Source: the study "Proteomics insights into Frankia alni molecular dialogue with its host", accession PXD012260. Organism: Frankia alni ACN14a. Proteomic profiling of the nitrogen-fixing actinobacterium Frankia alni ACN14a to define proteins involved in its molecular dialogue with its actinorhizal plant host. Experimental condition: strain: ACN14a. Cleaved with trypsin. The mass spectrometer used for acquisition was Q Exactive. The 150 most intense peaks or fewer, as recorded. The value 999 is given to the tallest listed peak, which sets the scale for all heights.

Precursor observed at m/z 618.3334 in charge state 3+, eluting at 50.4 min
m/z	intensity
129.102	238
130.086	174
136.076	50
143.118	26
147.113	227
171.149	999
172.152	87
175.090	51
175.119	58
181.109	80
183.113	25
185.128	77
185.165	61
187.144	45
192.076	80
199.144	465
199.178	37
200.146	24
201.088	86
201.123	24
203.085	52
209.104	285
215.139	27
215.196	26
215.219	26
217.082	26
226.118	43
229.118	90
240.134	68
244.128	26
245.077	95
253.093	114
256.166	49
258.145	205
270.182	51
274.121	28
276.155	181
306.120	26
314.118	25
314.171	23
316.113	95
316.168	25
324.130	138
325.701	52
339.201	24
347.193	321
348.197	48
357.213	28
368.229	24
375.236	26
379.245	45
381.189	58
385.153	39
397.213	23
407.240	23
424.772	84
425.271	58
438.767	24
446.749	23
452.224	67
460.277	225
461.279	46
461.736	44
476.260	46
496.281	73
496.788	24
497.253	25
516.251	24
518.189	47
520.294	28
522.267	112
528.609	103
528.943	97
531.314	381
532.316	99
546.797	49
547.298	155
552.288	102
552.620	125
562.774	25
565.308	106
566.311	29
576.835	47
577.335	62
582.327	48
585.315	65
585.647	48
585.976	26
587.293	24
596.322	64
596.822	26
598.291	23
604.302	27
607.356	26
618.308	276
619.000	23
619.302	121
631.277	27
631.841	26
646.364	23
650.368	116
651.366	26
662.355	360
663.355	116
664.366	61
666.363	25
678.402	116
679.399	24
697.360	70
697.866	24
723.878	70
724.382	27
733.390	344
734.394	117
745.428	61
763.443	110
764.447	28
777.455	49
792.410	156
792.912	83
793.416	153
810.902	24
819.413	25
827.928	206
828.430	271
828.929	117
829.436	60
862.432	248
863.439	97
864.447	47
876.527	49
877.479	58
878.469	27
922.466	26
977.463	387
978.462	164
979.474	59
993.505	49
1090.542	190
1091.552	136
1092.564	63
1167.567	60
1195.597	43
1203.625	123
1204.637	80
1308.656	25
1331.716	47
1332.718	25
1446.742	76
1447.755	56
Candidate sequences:
  VVAHDKLLDEAMALAEK (prob. 99%)
Modifications: none; Calculated mass: 1851.9764 Da; Bonds covered: 15 of 16; Protein's organism: Frankia alni; Measured neutral mass: 1851.978 Da; Residues whose order the peaks leave open: none
Annotated peaks:
mz,ion
129.10,y1-H2O
130.09,y1-NH3
147.11,y1
171.15,a2
172.15,a2 isotope
175.09,internal AM-CO
181.11,internal AH-CO
185.13,internal AL
199.14,b2
200.15,b2 isotope
201.09,internal EA
201.12,internal LD-CO
203.09,internal AM
209.10,internal AH
217.08,internal DE-CO
229.12,internal LD
244.13,internal DK
245.08,internal DE
253.09,internal HD
256.17,internal ALA
258.15,y2-H2O
270.18,b3
274.12,internal AMA
276.16,y2
314.17,internal LAE
316.11,internal DEA
316.17,internal MAL
324.13,internal AHD
347.19,y3
348.20,y3 isotope
357.21,internal DKL
379.25,a4
381.19,internal HDK
407.24,b4
438.77,b8(2+)
452.22,internal AHDK
460.28,y4
461.28,y4 isotope
496.28,b9(2+)
496.79,b9(2+) isotope
522.27,b5
528.61,y14(3+)
528.94,y14(3+) isotope
531.31,y5
532.32,y5 isotope
552.29,b10-NH3(2+)
596.32,b11(2+)
596.82,b11(2+) isotope
650.37,b6
651.37,b6 isotope
662.36,y6
663.36,y6 isotope
666.36,y12(2+)
697.36,b13(2+)
697.87,b13(2+) isotope
723.88,y13(2+)
724.38,y13(2+) isotope
733.39,y7
734.39,y7 isotope
745.43,b7-H2O
763.44,b7
764.45,b7 isotope
792.41,y14(2+)
792.91,y14(2+) isotope
793.42,y14(2+) 2nd isotope
819.41,y15-NH3(2+)
827.93,y15(2+)
828.43,y15(2+) isotope
828.93,y15(2+) 2nd isotope
829.44,y15(2+) 3rd isotope
862.43,y8
863.44,y8 isotope
864.45,y8 2nd isotope
876.53,b8
977.46,y9
978.46,y9 isotope
979.47,y9 2nd isotope
1090.54,y10
1091.55,y10 isotope
1092.56,y10 2nd isotope
1203.63,y11
1204.64,y11 isotope
1331.72,y12
1332.72,y12 isotope
1446.74,y13
1447.76,y13 isotope